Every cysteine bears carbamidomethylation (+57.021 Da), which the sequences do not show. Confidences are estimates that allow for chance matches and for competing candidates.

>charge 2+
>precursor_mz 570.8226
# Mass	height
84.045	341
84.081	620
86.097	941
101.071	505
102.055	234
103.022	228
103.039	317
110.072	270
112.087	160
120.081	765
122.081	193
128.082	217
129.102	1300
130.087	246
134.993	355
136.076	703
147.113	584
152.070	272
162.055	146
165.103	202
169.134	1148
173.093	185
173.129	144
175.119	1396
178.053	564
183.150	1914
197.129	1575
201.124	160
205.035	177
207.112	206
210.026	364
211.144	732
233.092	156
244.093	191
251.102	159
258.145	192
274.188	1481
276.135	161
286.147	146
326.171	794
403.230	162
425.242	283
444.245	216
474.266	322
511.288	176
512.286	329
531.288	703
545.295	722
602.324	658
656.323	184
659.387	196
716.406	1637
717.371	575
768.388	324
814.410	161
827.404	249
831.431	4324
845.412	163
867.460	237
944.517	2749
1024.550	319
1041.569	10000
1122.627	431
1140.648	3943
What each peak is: E-H2O immonium at 84.05, K-NH3 immonium at 84.08, L/I immonium at 86.10, Q immonium at 101.07, E immonium at 102.06, R-NH3 immonium at 112.09, a2 at 169.13, y1 at 175.12, internal-PI-CO at 183.15, b2 at 197.13, internal-PI at 211.14, y2 at 274.19, internal-PID at 326.17, y3 at 403.23, b4 at 425.24, internal-PIDGK at 511.29, y9-H2O^2 at 512.29, y4 at 531.29, y5 at 659.39, y6 at 716.41, y7-NH3 at 814.41, y7 at 831.43, b8 at 867.46, y8 at 944.52, y9-NH3 at 1024.55, y9 at 1041.57
Shortlist:
1. VPIDGKQEVR (near certain, 99%)
Mods: none
Precursor error: +0.7 ppm
Intensity explained: 67%
Cleavages seen: 9 of 9
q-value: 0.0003
Protein's organism: Saccharomyces cerevisiae
Observed mass: 1139.631 Da
Order not fixed by the main ion series: none

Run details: Species listed for the study: Chlamydomonas reinhardtii and Saccharomyces cerevisiae. Recorded for this sample: material: cell lysate; medium: full medium with 2% glucose; extract: GFP-Trap co-immunoprecipitation, on-bead tryptic digest. For digestion, trypsin was used. MS/MS acquired on Q Exactive HF. Note that fragments of known charge are reported as if singly charged.